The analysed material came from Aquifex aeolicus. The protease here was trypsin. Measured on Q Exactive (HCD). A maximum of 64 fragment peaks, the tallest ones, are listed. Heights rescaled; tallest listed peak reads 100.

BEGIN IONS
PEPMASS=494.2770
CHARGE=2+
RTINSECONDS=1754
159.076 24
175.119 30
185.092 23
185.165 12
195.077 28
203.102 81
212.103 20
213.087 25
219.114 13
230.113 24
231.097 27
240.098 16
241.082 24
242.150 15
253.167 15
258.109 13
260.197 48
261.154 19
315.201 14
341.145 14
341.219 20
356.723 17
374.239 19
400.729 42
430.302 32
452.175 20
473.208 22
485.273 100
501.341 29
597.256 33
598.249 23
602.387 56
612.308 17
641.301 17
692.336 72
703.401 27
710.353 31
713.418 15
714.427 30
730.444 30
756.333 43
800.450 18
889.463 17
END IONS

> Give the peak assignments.
230.113 -> a2 | 240.098 -> b2-H2O | 241.082 -> b2-NH3 | 242.150 -> int. AGI | 258.109 -> b2 | 260.197 -> y2 | 356.723 -> y7-H2O(2+) | 430.302 -> y4 | 485.273 -> precursor-H2O(2+) | 501.341 -> y5 | 598.249 -> b6-NH3 | 602.387 -> y6 | 710.353 -> b7-H2O | 713.418 -> y7-NH3 | 730.444 -> y7

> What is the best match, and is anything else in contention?
QEQTAGIIK
Estimated confidence: 0.99
Other contenders: none in contention

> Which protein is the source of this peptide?
Curli production assembly/transport component CsgG (aq_1148, O67219), residues 268 to 276.

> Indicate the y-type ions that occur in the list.
y2, y4, y5, y6 and y7.

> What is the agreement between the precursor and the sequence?
Since the calculated m/z is 494.2771, the error works out to -0.2 ppm.